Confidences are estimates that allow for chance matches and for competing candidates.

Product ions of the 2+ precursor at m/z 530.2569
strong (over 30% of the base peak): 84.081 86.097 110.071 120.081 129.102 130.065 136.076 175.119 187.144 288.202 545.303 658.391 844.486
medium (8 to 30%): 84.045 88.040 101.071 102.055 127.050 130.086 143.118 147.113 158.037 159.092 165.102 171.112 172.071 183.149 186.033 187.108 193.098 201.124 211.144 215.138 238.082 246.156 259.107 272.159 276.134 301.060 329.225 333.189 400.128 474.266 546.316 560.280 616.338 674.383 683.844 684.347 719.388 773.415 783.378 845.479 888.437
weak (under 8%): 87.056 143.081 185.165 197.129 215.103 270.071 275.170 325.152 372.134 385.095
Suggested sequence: GNDDLAADLR, 99%
Formula: C42H70N14O18; Precursor mass error: -0.0 ppm; Explained intensity: 27%; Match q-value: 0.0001; Order not fixed by the main ion series: G1-N2, A7-D8
Peak labels:
- immonium L/I, 86.097
- y5, 545.303
- y2, 288.202
- y1, 175.119
- y6, 658.391
- y7, 773.415
- y4, 474.266
- b2, 172.071
- immonium D, 88.040
- y8, 888.437
- b3-NH3, 270.071
- immonium N, 87.056
- b4-NH3, 385.095

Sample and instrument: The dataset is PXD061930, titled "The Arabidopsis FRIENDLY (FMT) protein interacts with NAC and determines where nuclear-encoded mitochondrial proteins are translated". The material is from Arabidopsis thaliana. Conditions of this sample: material: seedlings; time: 8 days growth, 6 h biotin labelling; medium: liquid medium; extract: streptavidin-purified biotinylated proteins, on-bead trypsin digest. Digested with trypsin. Tandem mass spectra were obtained on Q Exactive Plus.